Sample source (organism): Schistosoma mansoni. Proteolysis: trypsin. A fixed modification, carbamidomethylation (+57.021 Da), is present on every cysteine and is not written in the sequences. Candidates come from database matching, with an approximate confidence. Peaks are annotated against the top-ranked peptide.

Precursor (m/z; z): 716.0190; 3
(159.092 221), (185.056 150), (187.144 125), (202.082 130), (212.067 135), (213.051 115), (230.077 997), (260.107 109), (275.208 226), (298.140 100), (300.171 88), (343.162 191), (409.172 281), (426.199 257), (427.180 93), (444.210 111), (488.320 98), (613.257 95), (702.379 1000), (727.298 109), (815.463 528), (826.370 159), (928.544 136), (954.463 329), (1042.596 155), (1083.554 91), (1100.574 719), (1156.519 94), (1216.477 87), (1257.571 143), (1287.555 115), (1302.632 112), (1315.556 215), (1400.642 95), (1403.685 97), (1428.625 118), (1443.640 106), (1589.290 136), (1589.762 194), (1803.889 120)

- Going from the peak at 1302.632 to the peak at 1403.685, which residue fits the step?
  The difference is 101.053, which corresponds to threonine (T), residue mass 101.048.

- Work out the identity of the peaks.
  y2 +KK (275.208) | y4 +NV (488.320) | y9 (1100.574) | y11 +SD (1302.632) | y12 +T (1403.685) | y13 +W (1589.762) | y15 +TL (1803.889) | b2 +DN (230.077) | b3 +L (343.162) | b4 +T (444.210) | y9-NH3 (1083.554) | b2-H2O (212.067) | b2-NH3 (213.051) | b4-H2O (426.199) | b4-NH3 (427.180) | a2 (202.082) | LW internal (300.171) | PERDD internal (613.257) | PERDDN internal (727.298) | Imm-W (159.092)

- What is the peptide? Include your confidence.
  DNLTLWTSDPERDDNVKK, secure
Probable co-eluting peptide: GAMQNIIPASTGAAK/2 at m/z 715.38, with b3 (260.107) | y8 (702.379) | y9 (815.463) | y10 (928.544) | y11 (1042.596)